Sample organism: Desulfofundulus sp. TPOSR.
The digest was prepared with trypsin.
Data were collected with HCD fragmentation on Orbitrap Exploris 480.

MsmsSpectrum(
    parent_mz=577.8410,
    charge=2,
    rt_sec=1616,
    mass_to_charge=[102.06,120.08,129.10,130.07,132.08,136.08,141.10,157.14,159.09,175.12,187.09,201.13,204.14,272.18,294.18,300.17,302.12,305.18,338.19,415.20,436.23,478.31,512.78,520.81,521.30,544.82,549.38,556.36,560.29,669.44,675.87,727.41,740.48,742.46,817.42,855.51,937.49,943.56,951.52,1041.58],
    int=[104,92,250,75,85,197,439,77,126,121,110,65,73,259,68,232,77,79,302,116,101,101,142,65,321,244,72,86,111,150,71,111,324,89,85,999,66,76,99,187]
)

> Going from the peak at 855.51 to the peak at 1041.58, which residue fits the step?
The observed gap, 186.07, agrees with the residue mass of tryptophan (W), 186.08.

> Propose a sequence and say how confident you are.
LWDALRPVGK [99%]

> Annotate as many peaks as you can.
855.51 y8; 740.48 y7; 521.30 y9(2+); 272.18 a2; 129.10 y1-18; 300.17 b2; 1041.58 y9; 669.44 y6; 512.78 y9-17(2+); 159.09 imm(W); 415.20 b3; 556.36 y5; 302.12 WD internal; 204.14 y2

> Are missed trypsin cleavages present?
No, none.